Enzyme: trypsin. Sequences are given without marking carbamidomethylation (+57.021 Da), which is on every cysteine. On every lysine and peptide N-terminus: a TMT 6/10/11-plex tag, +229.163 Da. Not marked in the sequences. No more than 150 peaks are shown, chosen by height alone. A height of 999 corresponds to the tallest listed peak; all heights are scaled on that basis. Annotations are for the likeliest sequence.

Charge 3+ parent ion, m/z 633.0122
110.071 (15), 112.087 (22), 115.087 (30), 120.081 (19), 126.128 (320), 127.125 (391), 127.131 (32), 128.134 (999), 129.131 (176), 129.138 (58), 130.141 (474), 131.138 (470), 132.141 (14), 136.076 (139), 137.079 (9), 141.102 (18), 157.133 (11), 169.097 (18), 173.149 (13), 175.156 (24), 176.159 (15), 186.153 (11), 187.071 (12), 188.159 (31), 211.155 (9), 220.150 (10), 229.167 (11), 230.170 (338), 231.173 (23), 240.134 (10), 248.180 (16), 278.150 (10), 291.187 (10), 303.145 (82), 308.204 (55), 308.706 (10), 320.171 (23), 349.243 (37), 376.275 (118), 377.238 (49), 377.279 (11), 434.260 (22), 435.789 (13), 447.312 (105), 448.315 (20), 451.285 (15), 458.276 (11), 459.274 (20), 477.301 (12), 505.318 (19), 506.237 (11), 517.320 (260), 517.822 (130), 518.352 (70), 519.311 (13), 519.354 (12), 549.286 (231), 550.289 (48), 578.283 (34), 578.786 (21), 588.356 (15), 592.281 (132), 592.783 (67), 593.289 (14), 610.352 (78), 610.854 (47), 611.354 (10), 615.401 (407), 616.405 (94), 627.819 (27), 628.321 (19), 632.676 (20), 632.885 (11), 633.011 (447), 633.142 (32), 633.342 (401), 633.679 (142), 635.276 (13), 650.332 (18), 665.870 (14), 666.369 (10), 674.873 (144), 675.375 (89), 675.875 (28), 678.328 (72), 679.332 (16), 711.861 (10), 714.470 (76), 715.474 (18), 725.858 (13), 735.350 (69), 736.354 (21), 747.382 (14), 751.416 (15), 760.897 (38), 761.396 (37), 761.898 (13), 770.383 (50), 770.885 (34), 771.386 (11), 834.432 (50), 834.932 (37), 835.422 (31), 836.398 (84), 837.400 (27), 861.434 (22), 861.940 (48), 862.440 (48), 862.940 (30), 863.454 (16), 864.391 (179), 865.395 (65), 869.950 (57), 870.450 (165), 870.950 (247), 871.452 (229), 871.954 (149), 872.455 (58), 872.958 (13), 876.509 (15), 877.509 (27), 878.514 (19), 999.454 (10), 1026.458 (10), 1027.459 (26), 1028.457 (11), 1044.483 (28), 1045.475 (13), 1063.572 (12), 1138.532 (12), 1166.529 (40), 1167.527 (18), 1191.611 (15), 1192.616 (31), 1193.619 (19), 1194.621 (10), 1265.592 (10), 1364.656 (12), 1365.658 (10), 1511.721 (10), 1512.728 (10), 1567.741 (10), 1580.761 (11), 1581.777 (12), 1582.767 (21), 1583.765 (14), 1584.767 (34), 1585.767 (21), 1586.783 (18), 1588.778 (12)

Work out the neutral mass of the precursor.
1896.015 Da, found by subtracting 1.00728 from the m/z and multiplying the difference by 3.

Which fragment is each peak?
376.275,y1 +K
447.312,y2 +A
518.352,y3 +A
615.401,y4 +P
308.204,y4++
714.470,y5 +V
435.789,y6++ +R
517.320,y7++ +Y
610.352,y9++ +GE
674.873,y10++ +E
760.897,y12++ +GD
377.238,b1 +F
434.260,b2 +G
549.286,b3 +D
678.328,b4 +E
735.350,b5 +G
864.391,b6 +E
1027.459,b7 +Y
592.281,b8++ +R
725.858,b11++ +VPA
665.870,y10-H2O++
1166.529,b8-NH3
1265.592,b9-NH3
349.243,a1
650.332,a4
836.398,a6
999.454,a7
633.011,precursor+++
141.102,internal-PA-CO
169.097,internal-PA
187.071,internal-EG
240.134,internal-PAA
320.171,internal-YR
506.237,internal-GEYR
112.087,imm R-NH3
120.081,imm F
136.076,imm Y
230.170,cleaved tag
126.128,tag reporter
127.125,tag reporter
127.131,tag reporter
128.134,tag reporter
129.131,tag reporter
129.138,tag reporter
130.141,tag reporter
131.138,tag reporter
132.141,tag reporter iso1
137.079,imm Y iso1
231.173,cleaved tag iso1
308.706,y4++ iso1
377.279,y1 iso1
448.315,y2 iso1
517.822,y7++ iso1
519.354,y3 iso1
550.289,b3 iso1
592.783,b8++ iso1
593.289,b8++ iso2
610.854,y9++ iso1
611.354,y9++ iso2
616.405,y4 iso1
633.342,precursor+++ iso1
633.679,precursor+++ iso2
666.369,y10-H2O++ iso1
675.375,y10++ iso1
675.875,y10++ iso2
679.332,b4 iso1
715.474,y5 iso1
736.354,b5 iso1
761.396,y12++ iso1
761.898,y12++ iso2
837.400,a6 iso1
865.395,b6 iso1
1028.457,b7 iso1
1167.527,b8-NH3 iso1

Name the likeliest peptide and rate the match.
{"FGDEGEYRVPAAK": "99%"}

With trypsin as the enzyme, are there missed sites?
Missed cleavage count: 1; located after R8.

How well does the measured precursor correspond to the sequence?
The calculated m/z equals 633.0122; accordingly, the error equals 0.0 ppm.

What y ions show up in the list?
y1, y2, y3, y4, y5, y6, y7, y9, y10 and y12.

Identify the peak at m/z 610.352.
The peak at m/z 610.352 is assigned to y9++, which represents the last 9 residues (GEYRVPAAK), charge 2+.